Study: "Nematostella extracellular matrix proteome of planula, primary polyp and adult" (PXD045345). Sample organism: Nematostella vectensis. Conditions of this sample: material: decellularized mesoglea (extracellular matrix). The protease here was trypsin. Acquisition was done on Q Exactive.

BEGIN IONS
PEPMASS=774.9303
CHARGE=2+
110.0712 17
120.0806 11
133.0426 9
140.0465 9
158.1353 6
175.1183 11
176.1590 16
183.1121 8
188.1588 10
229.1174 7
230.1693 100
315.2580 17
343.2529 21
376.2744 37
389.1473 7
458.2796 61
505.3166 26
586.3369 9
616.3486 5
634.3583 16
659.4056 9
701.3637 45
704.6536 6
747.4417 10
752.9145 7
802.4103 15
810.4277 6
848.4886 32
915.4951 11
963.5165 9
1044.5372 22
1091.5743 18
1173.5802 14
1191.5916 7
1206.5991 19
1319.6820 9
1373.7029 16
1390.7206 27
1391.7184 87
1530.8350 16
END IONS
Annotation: 230.1693 is whole tag, 315.2580 is a_1, 343.2529 is b_1, 376.2744 is y_1, 458.2796 is b_2, 505.3166 is y_2, 586.3369 is b_3, 616.3486 is y_3-H2O, 634.3583 is y_3, 701.3637 is b_4, 747.4417 is y_4, 802.4103 is b_5, 848.4886 is y_5, 915.4951 is b_6, 963.5165 is y_6, 1044.5372 is b_7, 1091.5743 is y_7, 1173.5802 is b_8, 1206.5991 is y_8
Peptide candidates: {"[TMT6plex]-LDQDTLEEK[TMT6plex]": "secure, 99%"}
PTMs: a TMT 6/10/11-plex tag on the N-terminus and a TMT 6/10/11-plex tag on K9; Elemental formula: C61[13C]8H115N13[15N]2O24; Calculated monoisotopic mass: 1547.8448 Da; Intensity explained: 62%; Bonds covered: 8 of 8; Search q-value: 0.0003; From protein: Actin-interacting protein 1 (NEMVEDRAFT_v1g164461, A7RZB4); Order taken from the database: none